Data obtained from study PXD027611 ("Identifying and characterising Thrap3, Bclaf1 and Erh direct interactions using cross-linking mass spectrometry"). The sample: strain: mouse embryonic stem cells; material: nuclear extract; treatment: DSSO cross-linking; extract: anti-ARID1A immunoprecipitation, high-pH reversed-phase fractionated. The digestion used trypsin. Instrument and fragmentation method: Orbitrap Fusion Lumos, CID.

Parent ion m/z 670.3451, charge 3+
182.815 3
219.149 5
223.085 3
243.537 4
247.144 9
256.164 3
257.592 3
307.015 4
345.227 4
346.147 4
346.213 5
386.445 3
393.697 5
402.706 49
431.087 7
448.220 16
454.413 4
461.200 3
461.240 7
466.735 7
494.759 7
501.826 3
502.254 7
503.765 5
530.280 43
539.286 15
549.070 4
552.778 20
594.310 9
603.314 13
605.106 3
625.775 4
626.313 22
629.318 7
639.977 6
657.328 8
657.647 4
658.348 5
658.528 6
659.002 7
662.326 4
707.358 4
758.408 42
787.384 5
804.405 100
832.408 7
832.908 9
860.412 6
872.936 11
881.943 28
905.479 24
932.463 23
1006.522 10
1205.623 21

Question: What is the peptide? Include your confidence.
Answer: FVVDPSIFTAQPNTM(+15.99)LGR (very high)

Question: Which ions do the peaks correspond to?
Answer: y7 (804.405), y7^2+ (402.706), b7 (758.408), y16^2+ (881.943), b8 (905.479), y8 (932.463), y11^2+ (626.313), b11 (1205.623), y10^2+ (552.778), internal FTAQ (448.220), y16-H2O^2+ (872.936), b9 (1006.522), y11-CH4SO^2+ (594.310), b2 (247.144), y15^2+ isotope (832.908), y15^2+ (832.408), b4 (461.240), y9^2+ (502.254), y8^2+ (466.735), b3 (346.213), y7-NH3 (787.384), a2 (219.149), y7-H2O^2+ (393.697), y3 (345.227), y6 (707.358)